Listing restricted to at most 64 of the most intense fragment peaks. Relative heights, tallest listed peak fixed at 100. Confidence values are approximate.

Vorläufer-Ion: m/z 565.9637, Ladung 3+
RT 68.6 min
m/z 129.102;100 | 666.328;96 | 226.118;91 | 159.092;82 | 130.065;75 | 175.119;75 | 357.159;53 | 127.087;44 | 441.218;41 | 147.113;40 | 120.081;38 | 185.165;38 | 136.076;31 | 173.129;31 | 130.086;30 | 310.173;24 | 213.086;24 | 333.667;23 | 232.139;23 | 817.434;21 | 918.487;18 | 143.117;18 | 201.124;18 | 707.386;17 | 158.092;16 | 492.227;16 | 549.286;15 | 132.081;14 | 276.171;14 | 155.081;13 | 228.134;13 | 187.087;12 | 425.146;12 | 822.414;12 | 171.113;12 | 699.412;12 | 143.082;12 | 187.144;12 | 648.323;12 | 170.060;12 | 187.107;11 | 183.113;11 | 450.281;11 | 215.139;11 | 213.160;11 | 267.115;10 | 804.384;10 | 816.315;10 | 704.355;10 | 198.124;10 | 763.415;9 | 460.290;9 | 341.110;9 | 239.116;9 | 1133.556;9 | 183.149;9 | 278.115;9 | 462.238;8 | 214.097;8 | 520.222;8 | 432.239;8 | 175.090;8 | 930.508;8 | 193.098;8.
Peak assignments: y1-H2O 129.10 | y5 666.33 | internal PQM 357.16 | y3 441.22 | y1 147.11 | imm. F 120.08 | imm. Y 136.08 | y1-NH3 130.09 | y2 310.17 | y5++ 333.67 | b2 276.17 | internal GGL 228.13 | b8 804.38 | b4 462.24 | internal PQMY 520.22
Call: FKADVEGGLLPQMYK
Probability correct: 99%
Modifications: none
Elemental formula: C78H122N18O22S
Monoisotopic mass: 1694.8702 Da
Error: -0.5 ppm
Matched intensity: 36%
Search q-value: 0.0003
From protein: Lipoprotein (BG04_1987, A0A0B6ABJ7)
Measured neutral mass: 1694.869 Da

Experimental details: In terms of species, the sample is from Priestia megaterium NBRC 15308 = ATCC 14581. Proteins were subjected to digestion with trypsin. The mass spectrometer was Q Exactive.